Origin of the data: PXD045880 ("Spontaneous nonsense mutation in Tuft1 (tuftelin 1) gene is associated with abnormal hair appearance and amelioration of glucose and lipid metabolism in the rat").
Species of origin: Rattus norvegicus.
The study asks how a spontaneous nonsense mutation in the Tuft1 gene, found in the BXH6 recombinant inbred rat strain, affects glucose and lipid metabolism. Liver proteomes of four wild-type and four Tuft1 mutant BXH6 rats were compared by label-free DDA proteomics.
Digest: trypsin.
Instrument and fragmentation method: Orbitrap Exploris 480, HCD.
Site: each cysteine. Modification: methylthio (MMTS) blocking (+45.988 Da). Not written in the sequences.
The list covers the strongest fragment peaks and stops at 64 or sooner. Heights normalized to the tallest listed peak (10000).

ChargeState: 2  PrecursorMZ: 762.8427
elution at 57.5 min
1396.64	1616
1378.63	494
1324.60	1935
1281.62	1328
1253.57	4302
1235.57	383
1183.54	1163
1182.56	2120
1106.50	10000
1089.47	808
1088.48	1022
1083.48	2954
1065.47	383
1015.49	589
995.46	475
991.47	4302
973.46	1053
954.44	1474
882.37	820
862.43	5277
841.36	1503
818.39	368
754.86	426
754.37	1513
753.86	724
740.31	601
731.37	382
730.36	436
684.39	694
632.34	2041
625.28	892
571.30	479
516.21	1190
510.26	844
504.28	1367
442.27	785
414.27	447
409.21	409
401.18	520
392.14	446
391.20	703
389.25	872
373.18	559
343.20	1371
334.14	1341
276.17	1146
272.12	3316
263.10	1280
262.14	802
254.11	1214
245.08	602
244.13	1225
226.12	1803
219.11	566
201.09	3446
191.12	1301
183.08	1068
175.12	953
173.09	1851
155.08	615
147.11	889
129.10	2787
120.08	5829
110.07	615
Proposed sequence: EAAFDETEQDLTR (prob. 99%)
Mods: none
Formula: C63H97N17O27
Error: -2.1 ppm
Intensity explained: 64%
Backbone bonds with an ion: 10 of 12
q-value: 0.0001
Precursor neutral mass: 1523.671 Da
Order not fixed by the main ion series: E1-A2, T7-E8
Matched peaks:
1106.50 y9
120.08 F immonium
862.43 y7
991.47 y8
1253.57 y10
201.09 b2
272.12 b3
632.34 y5
1324.60 y11
173.09 a2
504.28 y4
334.14 int. AFD
191.12 int. AF-CO
263.10 int. FD
244.13 a3
254.11 b3-H2O
516.21 b5-H2O
276.17 y2
183.08 b2-H2O
973.46 y8-H2O
1088.48 y9-H2O
175.12 y1
389.25 y3
1089.47 y9-NH3
245.08 int. DE
219.11 int. AF
401.18 b4-H2O
392.14 int. FDE
Another precursor seems to contribute: KDVVELTDDTFDK [z=2] - y1 147.11, y2 262.14, b3 343.20, y3 409.21, b4 442.27, y4 510.26, y5 625.28, b6 684.39, y6 740.31, y7 841.36, y8 954.44, b9 1015.49, y9 1083.48, y10 1182.56, y11 1281.62, b12 1378.63